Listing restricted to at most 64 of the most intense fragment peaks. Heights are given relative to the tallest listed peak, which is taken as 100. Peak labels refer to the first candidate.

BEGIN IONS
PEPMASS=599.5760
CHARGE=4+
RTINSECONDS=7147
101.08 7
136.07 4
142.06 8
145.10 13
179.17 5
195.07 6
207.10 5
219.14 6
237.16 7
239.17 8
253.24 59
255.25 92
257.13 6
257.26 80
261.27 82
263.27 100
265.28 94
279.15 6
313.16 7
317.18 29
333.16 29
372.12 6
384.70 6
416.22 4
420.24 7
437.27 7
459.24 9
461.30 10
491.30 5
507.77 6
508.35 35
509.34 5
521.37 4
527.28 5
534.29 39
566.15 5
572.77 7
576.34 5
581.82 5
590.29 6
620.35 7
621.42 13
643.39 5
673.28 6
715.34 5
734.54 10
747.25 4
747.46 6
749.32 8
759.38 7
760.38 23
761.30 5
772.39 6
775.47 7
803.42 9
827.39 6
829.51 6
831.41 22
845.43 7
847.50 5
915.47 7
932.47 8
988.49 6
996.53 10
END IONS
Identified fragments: 420.24 (b1); 508.35 (y2); 534.29 (b2); 621.42 (y3); 760.38 (b4); 803.42 (a5); 831.41 (b5); 932.47 (b6)
Candidate sequences:
1. [TMTpro]-DNPEATQQMNDLIIGK[TMTpro] (prob. 90%)
Mods: a TMTpro tag on the N-terminus and a TMTpro tag on K16
Order not fixed by the main ion series: P3-E4, Q7-I13, G15-K16

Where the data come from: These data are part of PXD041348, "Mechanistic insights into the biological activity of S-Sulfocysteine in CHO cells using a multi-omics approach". The sample originates from Cricetulus griseus. Sample details: run type: fraction series; strain: CHO-K1 GS; material: cells; extract: tryptic peptides, high pH reversed-phase fraction; fraction: fraction 2. The enzyme used for digestion was trypsin. Acquisition instrument: timsTOF Pro.